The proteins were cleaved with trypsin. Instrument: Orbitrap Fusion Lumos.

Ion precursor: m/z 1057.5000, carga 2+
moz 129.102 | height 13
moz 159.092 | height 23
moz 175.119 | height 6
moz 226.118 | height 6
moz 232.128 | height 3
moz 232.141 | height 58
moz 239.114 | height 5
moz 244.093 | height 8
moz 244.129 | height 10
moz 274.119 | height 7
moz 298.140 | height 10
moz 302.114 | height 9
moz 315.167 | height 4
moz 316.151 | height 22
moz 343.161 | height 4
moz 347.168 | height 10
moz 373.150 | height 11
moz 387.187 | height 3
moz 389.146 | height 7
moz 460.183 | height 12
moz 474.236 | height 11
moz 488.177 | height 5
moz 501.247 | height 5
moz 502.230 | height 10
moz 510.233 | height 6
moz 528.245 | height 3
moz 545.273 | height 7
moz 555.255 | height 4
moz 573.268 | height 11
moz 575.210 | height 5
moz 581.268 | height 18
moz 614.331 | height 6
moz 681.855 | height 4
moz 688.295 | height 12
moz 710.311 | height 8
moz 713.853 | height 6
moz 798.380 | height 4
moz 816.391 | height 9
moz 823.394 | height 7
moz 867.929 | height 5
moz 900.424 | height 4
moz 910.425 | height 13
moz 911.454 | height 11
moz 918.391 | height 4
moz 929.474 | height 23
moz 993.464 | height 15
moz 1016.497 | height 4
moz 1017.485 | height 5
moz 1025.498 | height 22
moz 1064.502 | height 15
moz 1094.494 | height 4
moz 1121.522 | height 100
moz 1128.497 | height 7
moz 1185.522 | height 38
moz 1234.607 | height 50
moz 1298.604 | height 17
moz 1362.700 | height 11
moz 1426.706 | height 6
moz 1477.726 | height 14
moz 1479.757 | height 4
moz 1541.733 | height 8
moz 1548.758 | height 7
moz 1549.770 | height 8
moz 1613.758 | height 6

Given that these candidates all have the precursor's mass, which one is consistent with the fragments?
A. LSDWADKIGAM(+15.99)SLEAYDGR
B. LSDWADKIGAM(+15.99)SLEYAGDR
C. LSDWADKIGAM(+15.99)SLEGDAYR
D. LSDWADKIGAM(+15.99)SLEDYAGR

Answer: A
The b and y ion matches total 20 for A, 18 for B, 17 for C and 18 for D.

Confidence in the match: 0.99
Interpreted peaks:
1121.522 y11-CH4SO
232.141 y2
1234.607 y12-CH4SO
1185.522 y11
929.474 b8
159.092 imm. W
1025.498 p-CH4SO++
316.151 b3
581.268 y5
1298.604 y12
1064.502 y10-CH4SO
993.464 y9-CH4SO
1477.726 y14-CH4SO
910.425 y8
460.183 int(SDWA)
688.295 b6
373.150 int(DWA)
1362.700 y13-CH4SO
474.236 a4
911.454 b8-H2O
573.268 b5
347.168 y3
298.140 b3-H2O
502.230 b4
244.129 int(DK)
816.391 b7
302.114 int(DW)
1549.770 y15-CH4SO 13C
710.311 y6
1541.733 y14
389.146 int(SDW)
1548.758 y15-CH4SO
545.273 a5
274.119 int(DW-CO)
823.394 y7
1128.497 y10
175.119 y1
713.853 y13++
510.233 y4
1426.706 y13
488.177 int(DWAD)
501.247 int(WADK)
315.167 int(ADK)
798.380 b7-H2O
681.855 y13-CH4SO++
555.255 b5-H2O